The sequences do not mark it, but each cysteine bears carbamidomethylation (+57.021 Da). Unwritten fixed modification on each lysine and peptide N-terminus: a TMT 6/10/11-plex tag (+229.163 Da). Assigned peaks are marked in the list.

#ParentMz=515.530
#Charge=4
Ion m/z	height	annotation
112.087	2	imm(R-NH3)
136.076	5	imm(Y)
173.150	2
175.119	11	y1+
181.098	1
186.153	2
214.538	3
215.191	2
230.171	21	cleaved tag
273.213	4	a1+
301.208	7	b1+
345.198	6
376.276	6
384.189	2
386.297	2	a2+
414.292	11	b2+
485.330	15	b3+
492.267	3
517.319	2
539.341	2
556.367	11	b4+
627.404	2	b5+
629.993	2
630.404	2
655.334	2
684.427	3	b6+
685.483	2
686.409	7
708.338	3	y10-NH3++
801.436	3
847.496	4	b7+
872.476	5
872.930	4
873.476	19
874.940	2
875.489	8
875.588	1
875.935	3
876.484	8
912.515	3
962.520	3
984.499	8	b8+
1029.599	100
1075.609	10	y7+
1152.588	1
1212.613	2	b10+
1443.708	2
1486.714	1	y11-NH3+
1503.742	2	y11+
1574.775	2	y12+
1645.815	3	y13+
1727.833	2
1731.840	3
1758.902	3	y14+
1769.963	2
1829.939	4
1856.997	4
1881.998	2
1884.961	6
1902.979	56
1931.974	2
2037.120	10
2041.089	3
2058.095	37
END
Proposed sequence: ALAAAGYDVEKNNSR plus a sodium ion in place of a proton (+21.982 Da), site not determined
Match confidence: fairly confident
Measured neutral mass: 2058.091 Da

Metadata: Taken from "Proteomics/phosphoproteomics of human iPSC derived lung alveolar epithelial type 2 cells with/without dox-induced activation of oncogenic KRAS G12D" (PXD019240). Source species: Homo sapiens. Sample details: strain: iPSC line with NKX2-1 GFP and SFTPC tdTomato reporters; material: iPSC-derived alveolar epithelial type 2 cells; genotype: doxycycline-inducible KRAS G12D in AAVS1; extract: whole proteome; tmt mix: doxycycline vs vehicle. Proteins were cut into peptides with trypsin. What were the spectra measured on? Q Exactive HF-X. The software merged each recognised isotope cluster into one peak at charge 1.